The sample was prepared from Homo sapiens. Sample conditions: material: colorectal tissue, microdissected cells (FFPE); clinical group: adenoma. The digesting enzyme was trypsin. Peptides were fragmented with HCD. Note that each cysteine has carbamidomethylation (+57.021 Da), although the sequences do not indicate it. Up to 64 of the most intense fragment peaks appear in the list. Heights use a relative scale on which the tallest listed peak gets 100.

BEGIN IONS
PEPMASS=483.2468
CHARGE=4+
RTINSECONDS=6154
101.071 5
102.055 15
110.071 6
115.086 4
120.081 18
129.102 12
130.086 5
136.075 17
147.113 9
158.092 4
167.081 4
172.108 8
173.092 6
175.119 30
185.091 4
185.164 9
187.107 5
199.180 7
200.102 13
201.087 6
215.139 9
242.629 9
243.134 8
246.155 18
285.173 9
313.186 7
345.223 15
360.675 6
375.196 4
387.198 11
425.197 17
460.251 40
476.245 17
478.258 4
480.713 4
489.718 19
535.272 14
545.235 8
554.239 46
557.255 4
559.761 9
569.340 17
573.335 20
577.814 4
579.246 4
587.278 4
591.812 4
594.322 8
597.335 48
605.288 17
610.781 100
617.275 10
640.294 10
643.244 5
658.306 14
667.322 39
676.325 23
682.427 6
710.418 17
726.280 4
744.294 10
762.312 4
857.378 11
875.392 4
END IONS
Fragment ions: y1 +R (175.119), y5²⁺ (360.675), y6²⁺ +E (425.197), y7²⁺ +E (489.718), y8²⁺ +E (554.239), y9²⁺ +L (610.781), y10²⁺ +I (667.322), b3 +TRE (387.198), b4²⁺ +P (242.629), b5 +L (597.335), b6 +I (710.418), y1-NH3 (158.092), y7-H2O²⁺ (480.713), y8-H2O²⁺ (545.235), a5 (569.340), a6 (682.427), LE-CO internal (215.139), LE internal (243.134), E immonium (102.055)
Best candidate: TREPLILEEEREMER
Certainty: 99%
Formula: C80H136N24O29S; Mass error: -2.3 ppm; Intensity explained: 48%; Bonds covered: 9 of 14; Precursor neutral mass: 1928.958 Da